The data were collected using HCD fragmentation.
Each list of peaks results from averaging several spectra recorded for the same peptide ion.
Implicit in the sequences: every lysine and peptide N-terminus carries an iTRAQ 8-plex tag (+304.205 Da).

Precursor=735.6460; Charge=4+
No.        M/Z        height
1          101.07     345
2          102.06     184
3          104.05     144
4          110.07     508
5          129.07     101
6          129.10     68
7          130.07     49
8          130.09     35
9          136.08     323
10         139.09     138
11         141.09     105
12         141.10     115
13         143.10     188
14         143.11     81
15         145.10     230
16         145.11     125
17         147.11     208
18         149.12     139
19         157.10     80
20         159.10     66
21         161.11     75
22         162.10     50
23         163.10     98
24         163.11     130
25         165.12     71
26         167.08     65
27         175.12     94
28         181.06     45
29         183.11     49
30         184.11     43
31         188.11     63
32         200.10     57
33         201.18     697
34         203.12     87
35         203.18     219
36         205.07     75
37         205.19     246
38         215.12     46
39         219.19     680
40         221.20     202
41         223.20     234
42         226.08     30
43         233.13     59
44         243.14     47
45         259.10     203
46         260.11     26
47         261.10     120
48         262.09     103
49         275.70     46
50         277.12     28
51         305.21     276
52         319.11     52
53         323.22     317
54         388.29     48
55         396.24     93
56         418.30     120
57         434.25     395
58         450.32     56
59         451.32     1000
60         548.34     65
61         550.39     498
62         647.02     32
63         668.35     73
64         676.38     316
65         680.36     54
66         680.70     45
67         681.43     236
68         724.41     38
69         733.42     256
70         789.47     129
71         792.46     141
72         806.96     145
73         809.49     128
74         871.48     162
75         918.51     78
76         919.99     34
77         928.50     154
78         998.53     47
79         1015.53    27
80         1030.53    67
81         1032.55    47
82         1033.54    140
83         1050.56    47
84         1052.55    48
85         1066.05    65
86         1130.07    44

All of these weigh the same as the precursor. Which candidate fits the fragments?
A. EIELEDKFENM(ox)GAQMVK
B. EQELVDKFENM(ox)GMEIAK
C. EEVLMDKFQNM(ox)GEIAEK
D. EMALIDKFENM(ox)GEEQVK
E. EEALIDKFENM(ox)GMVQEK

A: EIELEDKFENM(ox)GAQMVK.

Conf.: high
Marked peaks:
101.07  immonium Q
102.06  immonium E
104.05  immonium M
275.70  y2^2
305.21  intact tag
319.11  internal-NM(ox)G
434.25  b1
451.32  y1
550.39  y2
676.38  b3
681.43  y3
724.41  b7-H2O^2
733.42  b7^2
789.47  b4
792.46  y4-NH3
806.96  b8^2
809.49  y4
871.48  b9^2
918.51  b5
919.99  b10-NH3^2
928.50  b10^2
1015.53  b6-H2O
1030.53  b12^2
1033.54  b6
1066.05  b13^2
1130.07  b14^2